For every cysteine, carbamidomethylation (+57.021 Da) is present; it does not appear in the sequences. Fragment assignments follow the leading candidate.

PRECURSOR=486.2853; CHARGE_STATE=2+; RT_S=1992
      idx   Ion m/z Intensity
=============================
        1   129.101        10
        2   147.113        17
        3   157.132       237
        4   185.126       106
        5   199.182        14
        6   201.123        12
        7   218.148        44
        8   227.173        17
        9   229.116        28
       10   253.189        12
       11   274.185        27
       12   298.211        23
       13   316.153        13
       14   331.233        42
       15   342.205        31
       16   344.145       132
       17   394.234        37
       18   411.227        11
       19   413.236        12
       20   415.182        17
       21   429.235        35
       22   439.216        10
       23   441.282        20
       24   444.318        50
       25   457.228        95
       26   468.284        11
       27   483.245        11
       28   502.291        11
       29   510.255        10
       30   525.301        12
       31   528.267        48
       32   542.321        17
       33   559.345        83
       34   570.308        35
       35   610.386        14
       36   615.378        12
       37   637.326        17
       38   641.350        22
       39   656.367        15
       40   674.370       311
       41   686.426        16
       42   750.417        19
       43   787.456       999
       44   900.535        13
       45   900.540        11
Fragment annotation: 129.101 = y1-18 | 147.113 = y1 | 157.132 = a2 | 185.126 = b2 | 199.182 = internal II-28 | 201.123 = y2-17 | 218.148 = y2 | 227.173 = internal II | 229.116 = internal ID | 298.211 = b3 | 331.233 = y3 | 344.145 = internal IDD | 394.234 = y7^2 | 413.236 = b4 | 444.318 = y4 | 457.228 = internal IIDD | 510.255 = b5-18 | 528.267 = b5 | 542.321 = y5-17 | 559.345 = y5 | 641.350 = b6 | 656.367 = y6-18 | 674.370 = y6 | 787.456 = y7 | 900.540 = y8
Suggested sequence: AIIDDLLAK
Confidence: very high, 99%
Mods: none; Chemical formula: C44H78N10O14; Calculated monoisotopic mass: 970.5699 Da; Share of listed intensity explained: 87%; Measured neutral mass: 970.556 Da; Stretches of unproven order: none

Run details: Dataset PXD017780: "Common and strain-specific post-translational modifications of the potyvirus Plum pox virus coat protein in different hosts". Phosphorylation and O-GlcNAcylation of the Plum pox virus coat protein were mapped in virions purified from different hosts and virus strains. This run is a phosphopeptide-enriched sample of virions from Prunus persica infected with the PPV-5'BD-GFP clone. Conditions of this sample: material: purified virions; extract: phosphopeptide enrichment (IMAC). The protease used was trypsin. The instrument was TripleTOF 5600.